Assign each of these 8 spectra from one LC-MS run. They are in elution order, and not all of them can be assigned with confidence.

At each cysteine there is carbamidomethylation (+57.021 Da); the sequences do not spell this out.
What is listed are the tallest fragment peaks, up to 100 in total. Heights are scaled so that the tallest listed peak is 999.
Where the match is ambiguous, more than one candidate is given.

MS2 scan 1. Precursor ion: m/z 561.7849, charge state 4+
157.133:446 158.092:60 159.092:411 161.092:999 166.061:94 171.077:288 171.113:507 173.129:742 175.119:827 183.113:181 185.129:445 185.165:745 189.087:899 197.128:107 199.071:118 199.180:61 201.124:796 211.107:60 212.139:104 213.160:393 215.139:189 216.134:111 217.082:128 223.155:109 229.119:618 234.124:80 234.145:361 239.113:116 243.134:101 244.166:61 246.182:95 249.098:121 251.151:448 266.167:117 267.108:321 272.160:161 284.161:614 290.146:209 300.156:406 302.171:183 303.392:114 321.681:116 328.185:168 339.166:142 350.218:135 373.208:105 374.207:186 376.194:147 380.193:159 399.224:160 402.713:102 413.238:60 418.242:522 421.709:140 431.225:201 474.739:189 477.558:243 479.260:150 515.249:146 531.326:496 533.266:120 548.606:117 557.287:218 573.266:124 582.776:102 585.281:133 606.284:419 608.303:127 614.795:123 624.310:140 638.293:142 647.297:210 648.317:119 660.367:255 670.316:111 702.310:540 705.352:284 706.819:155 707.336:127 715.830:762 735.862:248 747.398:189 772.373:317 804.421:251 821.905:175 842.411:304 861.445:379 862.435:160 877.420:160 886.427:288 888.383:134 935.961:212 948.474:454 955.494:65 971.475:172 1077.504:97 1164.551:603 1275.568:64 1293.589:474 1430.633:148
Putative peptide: TSLAVEVLHESESGGSEIKDR isolated at M+1
Confidence in the match: secure
PTMs: none | Chemical formula: C93H155N27O37 | Source protein: Reticulon (RTN3, A0ABI8AGP9) | Observed mass: 2243.110 Da (M+1 peak)
Labelled peaks: y1 175.119 | y2 290.146 | y3 418.242 | y4 531.326 | y4^2+ 266.167 | y5 660.367 | y6 747.398 | y6^2+ 374.207 | y7 804.421 | y7^2+ 402.713 | y8 861.445 | y8^2+ 431.225 | y9 948.474 | y9^2+ 474.739 | y10 1077.504 | y11 1164.551 | y11^2+ 582.776 | y12 1293.589 | y12^2+ 647.297 | y13^2+ 715.830 | y13^3+ 477.558 | y14^2+ 772.373 | y14^3+ 515.249 | y15^2+ 821.905 | y16^2+ 886.427 | y17^2+ 935.961 | y17^3+ 624.310 | y18^2+ 971.475 | b2 189.087 | b3 302.171 | b4 373.208 | y1-NH3 158.092 | y5-H2O^2+ 321.681 | y12-H2O 1275.568 | y12-H2O^2+ 638.293 | y13-H2O^2+ 706.819 | y16-H2O^2+ 877.420 | b2-H2O 171.077 | b3-H2O 284.161 | a2 161.092 | internal LA-CO 157.133 | internal AV 171.113 | internal SL-CO 173.129 | internal SL-H2O 183.113 | internal LA 185.129 | internal VL-CO 185.165 | internal ES-H2O 199.071 | internal SL 201.124 | internal VE-H2O 211.107 | internal VL 213.160 | internal EI-CO 215.139 | internal ES 217.082 | internal LH-CO 223.155 | internal VE 229.119 | internal HE-CO 239.113 | internal EI 243.134 | internal HE-H2O 249.098 | internal LH 251.151 | internal HE 267.108 | internal SLA 272.160 | internal AVE 300.156 | internal VEV 328.185 | internal VLH 350.218 | internal LHE 380.193 | internal AVEV 399.224 | internal LAVE 413.238 | internal EVLH 479.260

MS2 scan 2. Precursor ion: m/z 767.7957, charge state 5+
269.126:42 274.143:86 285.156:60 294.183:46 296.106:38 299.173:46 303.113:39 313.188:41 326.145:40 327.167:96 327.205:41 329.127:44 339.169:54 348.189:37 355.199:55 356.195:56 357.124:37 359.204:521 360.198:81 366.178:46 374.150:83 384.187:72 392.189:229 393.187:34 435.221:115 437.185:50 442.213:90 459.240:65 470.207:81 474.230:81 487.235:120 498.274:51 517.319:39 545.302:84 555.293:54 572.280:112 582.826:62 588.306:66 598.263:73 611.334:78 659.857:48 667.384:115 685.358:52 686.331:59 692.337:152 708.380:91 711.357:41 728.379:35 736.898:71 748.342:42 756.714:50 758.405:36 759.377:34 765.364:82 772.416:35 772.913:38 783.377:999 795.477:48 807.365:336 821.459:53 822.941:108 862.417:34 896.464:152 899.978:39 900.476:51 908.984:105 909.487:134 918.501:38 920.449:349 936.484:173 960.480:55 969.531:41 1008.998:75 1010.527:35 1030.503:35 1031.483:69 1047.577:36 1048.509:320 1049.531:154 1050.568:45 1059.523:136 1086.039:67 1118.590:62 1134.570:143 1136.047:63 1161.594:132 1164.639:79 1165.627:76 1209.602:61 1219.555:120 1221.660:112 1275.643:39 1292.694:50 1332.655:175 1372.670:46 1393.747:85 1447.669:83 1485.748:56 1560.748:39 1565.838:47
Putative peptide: TATAGPGNTKPSKPSAVPPGPPVYLDLCYIPNHSNSK isolated at M+2
Confidence in the match: probable
PTMs: only the fixed ones | Chemical formula: C170H266N46O53S | Source protein: Microtubule associated protein 1B (MAP1B, A0ABI7Y8G7) | Observed mass: 3833.942 Da (M+2 peak)
Labelled peaks: y3 348.189 | y4 435.221 | y5 572.280 | y6 686.331 | y7 783.377 | y7^2+ 392.189 | y8 896.464 | y9 1059.523 | y10 1219.555 | y11 1332.655 | y12 1447.669 | y13 1560.748 | y14^2+ 862.417 | y16^2+ 960.480 | y17^2+ 1008.998 | y19^2+ 1086.039 | y20^2+ 1134.570 | y20^3+ 756.714 | b3 274.143 | b17 1565.838 | b20^2+ 908.984 | b24^3+ 758.405 | y7-H2O 765.364 | b4-H2O 327.167 | b5-H2O 384.187 | b18-H2O^2+ 822.941 | b20-H2O^2+ 899.978 | b20-NH3^2+ 900.476 | internal PGN 269.126 | internal VPP 294.183 | internal KPS 313.188 | internal GPGN 326.145 | internal TKP 327.205 | internal PSAV 355.199 | internal LCY 437.185 | internal PVYLD 588.306 | internal PPVYLD 685.358 | b20^2+ 13C 909.487

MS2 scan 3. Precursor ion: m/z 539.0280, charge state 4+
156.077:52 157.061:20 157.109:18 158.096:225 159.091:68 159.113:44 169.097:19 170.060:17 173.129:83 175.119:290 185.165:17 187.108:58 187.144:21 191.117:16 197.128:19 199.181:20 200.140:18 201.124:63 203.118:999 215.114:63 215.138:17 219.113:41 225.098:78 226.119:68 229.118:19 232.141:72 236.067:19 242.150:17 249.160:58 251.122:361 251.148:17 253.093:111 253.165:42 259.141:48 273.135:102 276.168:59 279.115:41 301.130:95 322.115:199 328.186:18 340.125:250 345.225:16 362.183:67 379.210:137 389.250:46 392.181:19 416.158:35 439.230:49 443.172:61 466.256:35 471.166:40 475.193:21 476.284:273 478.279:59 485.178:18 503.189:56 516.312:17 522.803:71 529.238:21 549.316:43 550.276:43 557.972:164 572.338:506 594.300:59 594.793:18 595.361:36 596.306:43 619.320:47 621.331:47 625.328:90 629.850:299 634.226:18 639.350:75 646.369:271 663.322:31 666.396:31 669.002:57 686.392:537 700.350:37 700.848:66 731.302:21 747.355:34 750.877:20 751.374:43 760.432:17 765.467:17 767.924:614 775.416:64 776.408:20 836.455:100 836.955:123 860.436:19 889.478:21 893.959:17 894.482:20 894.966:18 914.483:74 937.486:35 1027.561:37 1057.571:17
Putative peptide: FMSDHYLDVLREPAVFGR isolated at M+1
Confidence in the match: secure
PTMs: none | Chemical formula: C98H146N26O27S | Source protein: BTB domain-containing protein (KBTBD11, A0ABI7VX12) | Observed mass: 2152.083 Da (M+1 peak)
Labelled peaks: y1 175.119 | y2 232.141 | y3 379.210 | y4 478.279 | y5 549.316 | y6 646.369 | y7 775.416 | y8^2+ 466.256 | y9^2+ 522.803 | y10^2+ 572.338 | y11^2+ 629.850 | y12^2+ 686.392 | y13^2+ 767.924 | y14^2+ 836.455 | y14^3+ 557.972 | y16^2+ 937.486 | y16^3+ 625.328 | y17^3+ 669.002 | b2 279.115 | y1-H2O 157.109 | y2-NH3 215.114 | y3-NH3 362.183 | y8-NH3 914.483 | y11-NH3^2+ 621.331 | a2 251.122 | internal PA 169.097 | internal LD-CO 201.124 | internal DH-CO 225.098 | internal LD 229.118 | internal DH 253.093 | internal HY-CO 273.135 | internal HY 301.130 | internal SDH-H2O 322.115 | internal LDV 328.186 | internal SDH 340.125 | internal YLD 392.181 | internal DHY 416.158 | internal MSDH 471.166 | internal SDHY 503.189 | internal DHYL 529.238 | y14^2+ 13C 836.955

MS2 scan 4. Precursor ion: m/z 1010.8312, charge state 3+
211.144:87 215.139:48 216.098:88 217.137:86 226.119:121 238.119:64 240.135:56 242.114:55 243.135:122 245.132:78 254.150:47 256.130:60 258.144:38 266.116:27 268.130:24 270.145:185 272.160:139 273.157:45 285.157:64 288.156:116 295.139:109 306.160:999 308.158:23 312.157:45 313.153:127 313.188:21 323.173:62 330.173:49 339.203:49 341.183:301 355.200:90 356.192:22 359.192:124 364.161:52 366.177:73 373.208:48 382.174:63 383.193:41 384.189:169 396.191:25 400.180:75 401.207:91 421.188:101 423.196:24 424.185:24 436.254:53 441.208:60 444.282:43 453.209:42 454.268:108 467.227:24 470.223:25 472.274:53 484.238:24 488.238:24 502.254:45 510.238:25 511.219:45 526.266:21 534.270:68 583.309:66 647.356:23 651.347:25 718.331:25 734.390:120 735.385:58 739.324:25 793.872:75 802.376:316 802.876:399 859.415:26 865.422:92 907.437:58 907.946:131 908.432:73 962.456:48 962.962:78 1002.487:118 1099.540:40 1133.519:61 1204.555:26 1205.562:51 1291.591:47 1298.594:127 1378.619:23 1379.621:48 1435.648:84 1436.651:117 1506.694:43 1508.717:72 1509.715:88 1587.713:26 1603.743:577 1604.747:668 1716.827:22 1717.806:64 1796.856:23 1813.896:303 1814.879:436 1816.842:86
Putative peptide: TVSALESSGPASQPLPAGSSAMHMSLLDMR isolated at M+2
Confidence in the match: probable
Alternative assignments: TVSALESSGPASQ(deam)PLPAGSSAMHMSLLDMR isolated at M+1 [outside chance]
The 1 Da shift has two readings: isotope or deamidation.
PTMs: none | Chemical formula: C126H210N36O44S3 | Source protein: Actin interacting protein 3-like C-terminal domain-containing protein (KIAA1217, A0ABI7XN02) | Observed mass: 3029.472 Da (M+2 peak)
Labelled peaks under the best match: y2 306.160 | y3 421.188 | y4 534.270 | y5 647.356 | y6 734.390 | y7 865.422 | y8 1002.487 | y9 1133.519 | y10 1204.555 | y11 1291.591 | y12 1378.619 | y13 1435.648 | y13^2+ 718.331 | y14 1506.694 | y15 1603.743 | y15^2+ 802.376 | y16 1716.827 | y17 1813.896 | y17^2+ 907.437 | b3 288.156 | b4 359.192 | b5 472.274 | y15-NH3^2+ 793.872 | y17-NH3 1796.856 | y18-H2O^2+ 962.456 | y18-NH3^2+ 962.962 | y24-H2O^2+ 1205.562 | b3-H2O 270.145 | b4-H2O 341.183 | b5-H2O 454.268 | b6-H2O 583.309 | a5 444.282 | internal PL 211.144 | internal LE-CO 215.139 | internal SQ 216.098 | internal QP 226.119 | internal PAS-H2O 238.119 | internal VSA-H2O 240.135 | internal SGP 242.114 | internal LE 243.135 | internal SAL-H2O 254.150 | internal PAS 256.130 | internal VSA 258.144 | internal SAL 272.160 | internal SQP-H2O 295.139 | internal SQP 313.153 | internal QPL 339.203 | internal PASQ 384.189 | internal PAGSS 400.180 | internal SALE 401.207 | internal QPLP 436.254 | y15^2+ 13C 802.876 | y17^2+ 13C 907.946 | y12 13C 1379.621 | y13 13C 1436.651 | y15 13C 1604.747

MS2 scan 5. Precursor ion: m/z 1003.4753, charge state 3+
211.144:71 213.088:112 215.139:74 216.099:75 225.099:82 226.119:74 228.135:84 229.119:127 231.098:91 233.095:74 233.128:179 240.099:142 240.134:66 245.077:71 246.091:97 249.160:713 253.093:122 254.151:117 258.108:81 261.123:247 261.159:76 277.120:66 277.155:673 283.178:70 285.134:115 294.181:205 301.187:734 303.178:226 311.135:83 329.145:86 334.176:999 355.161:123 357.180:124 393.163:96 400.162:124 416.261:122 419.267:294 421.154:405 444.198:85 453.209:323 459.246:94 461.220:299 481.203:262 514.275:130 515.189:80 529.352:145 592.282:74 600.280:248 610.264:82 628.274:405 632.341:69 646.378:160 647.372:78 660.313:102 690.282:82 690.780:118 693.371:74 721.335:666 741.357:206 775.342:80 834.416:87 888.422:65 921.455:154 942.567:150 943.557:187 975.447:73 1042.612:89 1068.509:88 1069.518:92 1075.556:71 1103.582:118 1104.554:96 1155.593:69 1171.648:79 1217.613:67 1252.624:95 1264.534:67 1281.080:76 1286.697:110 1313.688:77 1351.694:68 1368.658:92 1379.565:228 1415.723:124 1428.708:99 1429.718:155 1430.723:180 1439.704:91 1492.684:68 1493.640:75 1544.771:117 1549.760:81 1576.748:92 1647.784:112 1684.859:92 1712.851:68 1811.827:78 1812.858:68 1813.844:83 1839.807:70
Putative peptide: YLGIPGDREFCISSDDLFSLPYCPGK isolated at M+2
Confidence in the match: probable
PTMs: only the fixed ones | Chemical formula: C135H200N32O42S2 | Source protein: Thioredoxin reductase 1, cytoplasmic (TXNRD1, A0ABI7XWG7) | Observed mass: 3007.404 Da (M+2 peak)
Labelled peaks: y3 301.187 | y4 461.220 | y6 721.335 | y7 834.416 | y8 921.455 | y9 1068.509 | b2 277.155 | b3 334.176 | y3-H2O 283.178 | a2 249.160 | internal PYC 421.154 | y9 13C 1069.518

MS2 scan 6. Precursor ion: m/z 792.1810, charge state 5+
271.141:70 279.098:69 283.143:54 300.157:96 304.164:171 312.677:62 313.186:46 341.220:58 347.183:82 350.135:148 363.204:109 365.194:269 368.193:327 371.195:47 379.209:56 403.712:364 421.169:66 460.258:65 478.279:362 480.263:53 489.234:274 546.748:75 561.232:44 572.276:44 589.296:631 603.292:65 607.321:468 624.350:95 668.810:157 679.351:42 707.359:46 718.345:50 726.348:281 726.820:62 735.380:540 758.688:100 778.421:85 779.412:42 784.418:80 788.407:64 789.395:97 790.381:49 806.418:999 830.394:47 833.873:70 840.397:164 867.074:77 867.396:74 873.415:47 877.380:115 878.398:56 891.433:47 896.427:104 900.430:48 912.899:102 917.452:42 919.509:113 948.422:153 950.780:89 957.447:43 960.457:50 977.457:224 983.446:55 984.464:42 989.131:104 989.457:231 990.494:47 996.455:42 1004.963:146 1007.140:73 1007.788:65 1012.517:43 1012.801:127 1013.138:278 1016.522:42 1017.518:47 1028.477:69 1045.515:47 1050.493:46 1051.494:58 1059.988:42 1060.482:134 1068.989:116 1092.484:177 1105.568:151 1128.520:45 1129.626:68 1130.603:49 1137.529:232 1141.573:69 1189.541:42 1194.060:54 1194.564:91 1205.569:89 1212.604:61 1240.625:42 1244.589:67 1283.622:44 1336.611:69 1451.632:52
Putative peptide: HQVLEQALADYAQTIHQLAASSQDMIDHNHPESTR isolated at M+2
Confidence in the match: favoured
Alternative assignments: HQVLEQALADYAQ(deam)TIHQLAASSQDMIDHNHPESTR isolated at M+1 [outside chance]
The 1 Da shift has two readings: isotope or deamidation.
Source protein: Spectrin beta chain (SPTBN2, A0ABI8ASC8) | Observed mass: 3955.869 Da (M+2 peak)
Labelled peaks under the best match: y3 363.204 | y5 589.296 | y6 726.348 | y7 840.397 | y8 977.457 | y8^2+ 489.234 | y9 1092.484 | y9^2+ 546.748 | y10 1205.569 | y10^2+ 603.292 | y11 1336.611 | y11^2+ 668.810 | y12 1451.632 | y14^2+ 833.873 | y15^2+ 877.380 | y16^2+ 912.899 | y17^2+ 948.422 | y18^2+ 1004.963 | y19^2+ 1068.989 | y20^2+ 1137.529 | y20^3+ 758.688 | y21^2+ 1194.060 | y22^2+ 1244.589 | y24^3+ 896.427 | y25^3+ 950.780 | y26^3+ 989.131 | y27^3+ 1012.801 | y28^3+ 1050.493 | b3 365.194 | b4 478.279 | b5 607.321 | b5^2+ 304.164 | b6 735.380 | b6^2+ 368.193 | b7 806.418 | b7^2+ 403.712 | b8 919.509 | b8^2+ 460.258 | b10 1105.568 | b25^3+ 917.452 | y5-NH3 572.276 | y18-NH3^2+ 996.455 | y19-H2O^2+ 1059.988 | y19-NH3^2+ 1060.482 | y20-H2O^2+ 1128.520 | b3-H2O 347.183 | b7-H2O 788.407 | b7-NH3 789.395 | a7 778.421 | internal DY 279.098 | internal LAD 300.157 | internal QAL 313.186 | internal QVL 341.220 | internal ADY 350.135 | internal LEQ 371.195 | internal IHQ 379.209 | y26^3+ 13C 989.457 | y27^3+ 13C 1013.138 | y21^2+ 13C 1194.564

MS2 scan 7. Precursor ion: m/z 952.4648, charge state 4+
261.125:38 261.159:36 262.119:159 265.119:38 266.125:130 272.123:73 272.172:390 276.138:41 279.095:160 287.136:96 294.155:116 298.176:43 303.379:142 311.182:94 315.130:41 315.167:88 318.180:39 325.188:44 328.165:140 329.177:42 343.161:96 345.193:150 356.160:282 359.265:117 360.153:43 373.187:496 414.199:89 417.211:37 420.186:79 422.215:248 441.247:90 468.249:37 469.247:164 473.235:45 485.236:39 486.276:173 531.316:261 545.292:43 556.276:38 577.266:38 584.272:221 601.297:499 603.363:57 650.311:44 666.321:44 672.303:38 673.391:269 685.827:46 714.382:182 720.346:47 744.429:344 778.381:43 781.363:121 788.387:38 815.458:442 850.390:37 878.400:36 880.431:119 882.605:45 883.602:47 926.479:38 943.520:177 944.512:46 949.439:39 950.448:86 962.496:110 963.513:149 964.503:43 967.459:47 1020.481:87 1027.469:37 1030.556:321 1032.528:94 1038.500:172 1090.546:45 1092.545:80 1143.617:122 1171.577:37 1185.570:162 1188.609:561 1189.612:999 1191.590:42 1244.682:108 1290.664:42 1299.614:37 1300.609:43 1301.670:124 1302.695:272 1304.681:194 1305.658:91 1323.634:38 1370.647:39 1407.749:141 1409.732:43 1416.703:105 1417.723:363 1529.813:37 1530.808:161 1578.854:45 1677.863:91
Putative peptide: GVHQPFDVSAFNASYSDSGLFGIYTISQAAAAGDVIK isolated at M+3
Confidence in the match: secure
PTMs: none | Chemical formula: C172H255N43O55 | Source protein: Ubiquinol-cytochrome c reductase core protein 2 (UQCRC2, A0ABI7YQ76) | Observed mass: 3805.830 Da (M+3 peak)
Labelled peaks: y3 359.265 | y5 531.316 | y7 673.391 | y8 744.429 | y9 815.458 | y10 943.520 | y11 1030.556 | y13 1244.682 | y14 1407.749 | b3 294.155 | b4 422.215 | b7 781.363 | b8 880.431 | b9 967.459 | b10 1038.500 | b11 1185.570 | b12 1299.614 | b12^2+ 650.311 | b13 1370.647 | b13^2+ 685.827 | b9-NH3 950.448 | b10-H2O 1020.481 | b14-H2O^2+ 720.346 | internal GDV 272.123 | internal SQA 287.136 | internal AAGD 315.130 | internal GLF 318.180 | internal AGDV 343.161 | internal PFD 360.153 | internal QPF 373.187 | internal SAFN 420.186 | b12 13C 1300.609

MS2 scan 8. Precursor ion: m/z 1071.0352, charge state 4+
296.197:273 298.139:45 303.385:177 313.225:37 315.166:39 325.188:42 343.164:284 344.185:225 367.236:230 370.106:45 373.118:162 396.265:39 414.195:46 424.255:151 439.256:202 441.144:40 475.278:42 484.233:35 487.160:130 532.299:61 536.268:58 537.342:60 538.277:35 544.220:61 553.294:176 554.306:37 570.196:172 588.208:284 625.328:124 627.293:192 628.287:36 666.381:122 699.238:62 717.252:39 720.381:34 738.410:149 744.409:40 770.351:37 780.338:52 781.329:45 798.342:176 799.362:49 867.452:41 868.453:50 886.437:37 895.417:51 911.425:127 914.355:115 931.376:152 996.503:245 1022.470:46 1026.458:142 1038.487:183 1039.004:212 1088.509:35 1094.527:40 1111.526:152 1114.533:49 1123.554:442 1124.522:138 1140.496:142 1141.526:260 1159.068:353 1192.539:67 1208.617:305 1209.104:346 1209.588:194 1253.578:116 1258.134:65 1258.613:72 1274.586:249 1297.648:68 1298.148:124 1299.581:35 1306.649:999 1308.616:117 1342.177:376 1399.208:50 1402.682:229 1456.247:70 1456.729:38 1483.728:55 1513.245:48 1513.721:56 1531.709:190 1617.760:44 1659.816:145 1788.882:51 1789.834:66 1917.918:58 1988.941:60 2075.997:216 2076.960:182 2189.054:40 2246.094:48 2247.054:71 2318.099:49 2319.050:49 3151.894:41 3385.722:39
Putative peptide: TLEPCDNTPIIDNIAPVVAGISAEEKEKYDEEISSLYR isolated at M+2
Confidence in the match: probable
Alternative assignments: TLEPCDNTPIIDN(deam)IAPVVAGISAEEKEKYDEEISSLYR isolated at M+1 [outside chance]
The 1 Da shift has two readings: isotope or deamidation.
PTMs: only the fixed ones | Chemical formula: C186H296N46O67S | Source protein: Kinesin-like protein (KIF5C, A0ABI7XK01) | Observed mass: 4280.112 Da (M+2 peak)
Labelled peaks under the best match: y5 625.328 | y6 738.410 | y7 867.452 | y8 996.503 | y9 1111.526 | y10 1274.586 | y11 1402.682 | y12 1531.709 | y13 1659.816 | y14 1788.882 | y15 1917.918 | y16 1988.941 | y17 2075.997 | y17^2+ 1038.487 | y18 2189.054 | y19 2246.094 | y19^2+ 1123.554 | y20^2+ 1159.068 | y21^2+ 1208.617 | y22^2+ 1258.134 | y23^2+ 1306.649 | y24^2+ 1342.177 | y27^2+ 1513.245 | b3 344.185 | b8 931.376 | b10 1141.526 | y12-H2O 1513.721 | y14-NH3^2+ 886.437 | y19-H2O^2+ 1114.533 | y23-H2O^2+ 1297.648 | y23-NH3^2+ 1298.148 | b8-NH3 914.355 | internal PVV 296.197 | internal IDN 343.164 | internal APVV 367.236 | internal PCD 373.118 | internal DNIA 414.195 | internal PVVAG 424.255 | internal PIID 439.256 | internal PCDN 487.160 | internal PVVAGI 537.342 | internal PIIDN 553.294 | internal PCDNT 588.208 | internal PIIDNI 666.381 | y7 13C 868.453

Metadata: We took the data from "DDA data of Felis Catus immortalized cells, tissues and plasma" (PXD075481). Taxonomy: Felis catus. Sample details: material: brain tissue; health: healthy. The enzyme used for digestion was trypsin. Acquisition: HCD on Q Exactive HF.